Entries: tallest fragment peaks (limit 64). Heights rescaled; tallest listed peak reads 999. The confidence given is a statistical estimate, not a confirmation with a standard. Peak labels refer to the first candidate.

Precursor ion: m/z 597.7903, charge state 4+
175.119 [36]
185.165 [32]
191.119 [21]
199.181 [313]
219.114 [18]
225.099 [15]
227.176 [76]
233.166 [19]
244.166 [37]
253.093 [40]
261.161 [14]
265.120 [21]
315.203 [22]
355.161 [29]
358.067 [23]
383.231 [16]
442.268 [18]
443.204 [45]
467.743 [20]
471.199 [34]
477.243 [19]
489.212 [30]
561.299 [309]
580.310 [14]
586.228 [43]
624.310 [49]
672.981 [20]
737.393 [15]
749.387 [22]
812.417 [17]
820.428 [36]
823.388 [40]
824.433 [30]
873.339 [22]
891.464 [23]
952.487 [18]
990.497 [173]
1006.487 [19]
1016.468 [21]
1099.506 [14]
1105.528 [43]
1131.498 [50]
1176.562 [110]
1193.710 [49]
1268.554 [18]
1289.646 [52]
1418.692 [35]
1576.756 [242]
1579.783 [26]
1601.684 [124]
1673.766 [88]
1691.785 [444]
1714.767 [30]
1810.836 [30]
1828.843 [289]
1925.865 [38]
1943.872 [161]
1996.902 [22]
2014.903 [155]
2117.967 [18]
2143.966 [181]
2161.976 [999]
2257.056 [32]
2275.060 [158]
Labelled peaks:
175.119 y1
561.299 y5
990.497 y9
1105.528 y10
1176.562 y11
1289.646 y12
1418.692 y13
1576.756 y15
1691.785 y16
1828.843 y17
1943.872 y18
2014.903 y19
2161.976 y20
2275.060 y21
227.176 b2
1099.506 b10
1673.766 y16-H2O
1925.865 y18-H2O
1996.902 y19-H2O
2143.966 y20-H2O
2257.056 y21-H2O
1810.836 b17-NH3
199.181 a2
191.119 internal-FA-CO
219.114 internal-FA
225.099 internal-DH-CO
233.166 internal-IF-CO
253.093 internal-DH
261.161 internal-IF
471.199 internal-FADH
Suggested sequence: IIFADHN(deam)GTEIADSARDPSTTR [90%]
PTMs: deamidation on N7; Formula: C100H158N30O38; Monoisotopic mass: 2387.1353 Da; Matched intensity: 80%; Backbone bonds with an ion: 14 of 21; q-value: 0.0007; Source protein: Putative sensor protein (NVIE_001950, A0A060HFL5); Location: 203-224; Organism: Nitrososphaera viennensis

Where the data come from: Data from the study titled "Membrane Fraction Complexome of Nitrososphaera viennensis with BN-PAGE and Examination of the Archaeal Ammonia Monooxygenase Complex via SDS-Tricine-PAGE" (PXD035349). The sample material stems from Nitrososphaera viennensis EN76. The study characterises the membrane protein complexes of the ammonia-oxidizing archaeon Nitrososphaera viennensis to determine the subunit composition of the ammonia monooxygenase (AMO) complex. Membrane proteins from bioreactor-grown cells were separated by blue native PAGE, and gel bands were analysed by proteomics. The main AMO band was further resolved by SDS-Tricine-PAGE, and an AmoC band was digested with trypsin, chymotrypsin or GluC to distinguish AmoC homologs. The digesting enzyme was trypsin. The data come from Q Exactive HF. Fragment m/z values are singly charged equivalents where a charge could be assigned, and as recorded otherwise.